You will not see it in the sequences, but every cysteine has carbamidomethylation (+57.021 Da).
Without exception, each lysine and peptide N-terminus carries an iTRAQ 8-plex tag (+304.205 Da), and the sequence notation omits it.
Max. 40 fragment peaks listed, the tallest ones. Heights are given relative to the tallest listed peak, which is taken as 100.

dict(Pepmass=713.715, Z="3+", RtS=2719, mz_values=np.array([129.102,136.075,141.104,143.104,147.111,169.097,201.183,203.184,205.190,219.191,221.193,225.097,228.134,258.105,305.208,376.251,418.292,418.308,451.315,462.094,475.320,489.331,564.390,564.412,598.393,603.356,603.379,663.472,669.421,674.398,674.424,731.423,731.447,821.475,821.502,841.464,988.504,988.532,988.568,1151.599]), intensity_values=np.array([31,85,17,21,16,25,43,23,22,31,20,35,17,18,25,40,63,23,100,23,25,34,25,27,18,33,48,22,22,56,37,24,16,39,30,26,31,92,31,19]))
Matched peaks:
451.315	y1 +K
598.393	y2 +F
669.421	y3 +A
841.464	y5 +GD
418.292	b1 +L
489.331	b2 +A
603.379	b3 +N
731.447	b4 +Q
988.532	b7 +AAD
1151.599	b8 +Y
258.105	int. AAD
136.075	imm. Y
Candidate: LANQAADYFGDAFK (confident)
Modifications: only the fixed ones | Calculated mass: 2138.1258 Da | Cleavages seen: 10 of 13 | From protein: BRO1 domain-containing protein (PDCD6IP, A0ABI7WEA7) | Protein positions: 216-229 | Taxon: Felis catus | Precursor neutral mass: 2138.123 Da | Order not shown by the fragments: A5-D7, G10-D11

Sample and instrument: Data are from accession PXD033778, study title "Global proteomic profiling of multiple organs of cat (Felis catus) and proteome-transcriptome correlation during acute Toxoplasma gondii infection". organism=Felis catus. Recorded for this sample: time: 7 days post-infection. The proteins had been digested by trypsin. Acquisition instrument: TripleTOF 5600.